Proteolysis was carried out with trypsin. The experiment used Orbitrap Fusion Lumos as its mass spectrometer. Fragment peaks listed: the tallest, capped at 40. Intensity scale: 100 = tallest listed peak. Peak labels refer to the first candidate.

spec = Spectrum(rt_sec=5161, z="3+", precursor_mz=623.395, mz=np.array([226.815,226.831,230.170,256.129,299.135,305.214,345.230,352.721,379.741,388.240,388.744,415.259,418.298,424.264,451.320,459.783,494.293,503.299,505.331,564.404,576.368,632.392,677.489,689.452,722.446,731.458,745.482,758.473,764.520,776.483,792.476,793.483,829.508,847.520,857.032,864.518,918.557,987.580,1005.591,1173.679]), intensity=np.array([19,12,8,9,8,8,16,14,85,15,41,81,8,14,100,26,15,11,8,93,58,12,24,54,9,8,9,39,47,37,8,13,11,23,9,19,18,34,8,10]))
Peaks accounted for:
451.320 y1
564.404 y2
677.489 y3
764.520 y4
418.298 b1
505.331 b2
576.368 b3
689.452 b4
776.483 b5
847.520 b6
918.557 b7
1005.591 b8
758.473 b5-H2O
829.508 b6-H2O
987.580 b8-H2O
1173.679 b10-H2O
305.214 whole tag
Sequence: (+304.21)-ISAISAASVSLLK(+304.21) [near certain, 99%]
PTMs: a TMTpro tag on the N-terminus and a TMTpro tag on K13
Chemical formula: C72[13C]14H152N16[15N]4O24
Bond coverage: 12 of 12
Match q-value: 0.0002
Order taken from the database: none